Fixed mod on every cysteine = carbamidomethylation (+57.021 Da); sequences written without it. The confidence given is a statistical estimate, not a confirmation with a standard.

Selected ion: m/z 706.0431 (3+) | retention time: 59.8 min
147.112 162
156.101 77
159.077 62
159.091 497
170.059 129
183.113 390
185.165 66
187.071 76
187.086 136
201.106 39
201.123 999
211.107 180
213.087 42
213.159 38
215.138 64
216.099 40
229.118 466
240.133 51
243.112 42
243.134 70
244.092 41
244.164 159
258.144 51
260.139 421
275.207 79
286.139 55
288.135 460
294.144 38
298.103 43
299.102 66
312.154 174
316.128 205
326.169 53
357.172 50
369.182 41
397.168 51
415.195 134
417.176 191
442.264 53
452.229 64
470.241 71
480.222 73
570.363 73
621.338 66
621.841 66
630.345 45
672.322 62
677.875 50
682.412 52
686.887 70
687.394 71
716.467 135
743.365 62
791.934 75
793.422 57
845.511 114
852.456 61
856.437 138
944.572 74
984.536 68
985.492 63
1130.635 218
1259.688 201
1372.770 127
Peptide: EVTWEVLEGEVEKEALKK, secure, 99%
Matched intensity: 74%
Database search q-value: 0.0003
Source protein: Lupus La protein (SSB, P05455)
Protein's organism: Homo sapiens
Measured neutral mass: 2115.107 Da
Assignments: 147.112: y1 | 275.207: y2 | 716.467: y6 | 845.511: y7 | 944.572: y8 | 1130.635: y10 | 1259.688: y11 | 630.345: y11 2+ | 1372.770: y12 | 686.887: y12 2+ | 229.118: b2 | 985.492: b17 2+ | 570.363: y5-H2O | 621.338: y11-H2O 2+ | 621.841: y11-NH3 2+ | 677.875: y12-H2O 2+ | 791.934: y14-H2O 2+ | 211.107: b2-H2O | 312.154: b3-H2O | 201.123: a2 | 159.077: int(EG-CO) | 185.165: int(VL-CO) | 187.071: int(EG) | 213.159: int(VL) | 215.138: int(LE-CO) | 240.133: int(EK-H2O) | 243.134: int(LE) | 258.144: int(EK) | 260.139: int(TW-CO) | 286.139: int(GEV) | 288.135: int(TW) | 316.128: int(WE) | 415.195: int(WEV) | 417.176: int(TWE) | 442.264: int(KEAL) | 159.091: immonium W | 687.394: y12 2+ isotope

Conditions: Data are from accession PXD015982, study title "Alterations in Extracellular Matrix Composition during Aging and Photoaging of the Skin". Species sampled: Homo sapiens. Conditions of this sample: material: skin, hip; extract: cellular fraction (NaCl/CHAPS). Peptides were generated by digestion with trypsin. The instrument in this experiment was LTQ Orbitrap Velos.